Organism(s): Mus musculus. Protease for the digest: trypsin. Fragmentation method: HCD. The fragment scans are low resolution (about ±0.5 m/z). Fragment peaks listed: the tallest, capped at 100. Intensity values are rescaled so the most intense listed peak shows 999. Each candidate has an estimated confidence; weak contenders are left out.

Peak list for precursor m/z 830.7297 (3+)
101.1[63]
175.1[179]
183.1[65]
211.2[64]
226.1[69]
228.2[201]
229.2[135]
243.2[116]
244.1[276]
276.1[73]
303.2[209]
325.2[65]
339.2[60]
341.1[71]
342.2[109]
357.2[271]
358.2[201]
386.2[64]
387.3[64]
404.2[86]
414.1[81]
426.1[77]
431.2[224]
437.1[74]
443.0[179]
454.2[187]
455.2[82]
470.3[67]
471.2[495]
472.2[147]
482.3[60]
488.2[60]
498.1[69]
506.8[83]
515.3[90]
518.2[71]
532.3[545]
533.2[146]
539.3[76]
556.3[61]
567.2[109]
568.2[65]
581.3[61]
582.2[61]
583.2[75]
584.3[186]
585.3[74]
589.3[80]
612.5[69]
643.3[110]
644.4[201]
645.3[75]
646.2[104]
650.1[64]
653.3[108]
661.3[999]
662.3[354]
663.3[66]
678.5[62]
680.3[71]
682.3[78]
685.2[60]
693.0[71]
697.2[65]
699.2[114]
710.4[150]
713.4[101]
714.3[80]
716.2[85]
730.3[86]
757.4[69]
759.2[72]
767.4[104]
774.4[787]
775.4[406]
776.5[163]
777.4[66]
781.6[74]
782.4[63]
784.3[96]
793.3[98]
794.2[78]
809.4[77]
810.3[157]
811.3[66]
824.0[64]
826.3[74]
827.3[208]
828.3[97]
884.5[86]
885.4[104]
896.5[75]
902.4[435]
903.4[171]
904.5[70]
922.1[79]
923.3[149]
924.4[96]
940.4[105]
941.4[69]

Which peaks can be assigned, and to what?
{"y5": 661.3, "y6": 774.4, "y4": 532.3, "b4": 471.2, "y7": 902.4, "y6+i": 775.4, "y5+i": 662.3, "y3": 431.2, "y2": 303.2, "b7": 827.3, "b2": 228.2, "b4-NH3": 454.2, "b5 or b10-H2O^2": 584.3, "y1": 175.1, "y7+i": 903.4, "b7-NH3": 810.3, "y11^2": 710.4, "b4+i": 472.2, "y4+i": 533.2, "b6": 699.2, "y5-H2O": 643.3, "b3": 342.2, "b5-NH3": 567.2, "y10^2": 653.3, "b8": 940.4, "y7-NH3": 885.4, "b7+i": 828.3, "y4-NH3": 515.3, "y7-H2O": 884.5, "b6-NH3": 682.3, "y14^2": 896.5, "b8+i": 941.4, "b7-NH3+i": 811.3, "b3-NH3": 325.2}

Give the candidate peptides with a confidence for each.
INNEIDQLMNQM[Oxidation]QQIETQQR (0.90); alternatively INNEIDQLM[Oxidation]NQMQQIETQQR (0.05)

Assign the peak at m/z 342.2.
Ion b3 is the peak at m/z 342.2: the first 3 residues (INN), charge 1+.